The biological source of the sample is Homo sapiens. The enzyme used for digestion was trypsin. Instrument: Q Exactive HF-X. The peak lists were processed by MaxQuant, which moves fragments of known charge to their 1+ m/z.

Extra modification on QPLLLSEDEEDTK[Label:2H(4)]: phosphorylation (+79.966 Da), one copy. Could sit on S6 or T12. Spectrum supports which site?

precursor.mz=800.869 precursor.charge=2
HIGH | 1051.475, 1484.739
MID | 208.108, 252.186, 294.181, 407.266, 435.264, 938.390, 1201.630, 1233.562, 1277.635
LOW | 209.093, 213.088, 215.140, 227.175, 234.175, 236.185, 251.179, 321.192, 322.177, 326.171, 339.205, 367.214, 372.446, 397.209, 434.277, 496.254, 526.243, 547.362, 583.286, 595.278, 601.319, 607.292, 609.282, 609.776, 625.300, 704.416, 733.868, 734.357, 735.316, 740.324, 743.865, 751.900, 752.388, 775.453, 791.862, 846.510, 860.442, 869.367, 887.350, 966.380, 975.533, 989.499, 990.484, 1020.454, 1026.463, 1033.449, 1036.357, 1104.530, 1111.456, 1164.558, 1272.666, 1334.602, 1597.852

The modification sits at S6, so the peptide is QPLLLS[Phospho]EDEEDTK[Label:2H(4)]. Agreement with y2 at 252.186, y5 at 625.300 and y6 at 740.324 is found for S6 but not for T12.

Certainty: very high, 99%
Annotated peaks:
252.186	y2
367.214	y3
496.254	y4
625.300	y5
740.324	y6
869.367	y7
1036.357	y8
339.205	b3
234.175	y2-H2O
607.292	y5-H2O
938.390	y8-H3PO4
1051.475	y9-H3PO4
526.243	y9-H3PO4++
1164.558	y10-H3PO4
1277.635	y11-H3PO4
208.108	b2-H2O
209.093	b2-NH3
321.192	b3-H2O
322.177	b3-NH3
434.277	b4-H2O
435.264	b4-NH3
547.362	b5-H2O
791.862	precursor-H2O++
227.175	int LL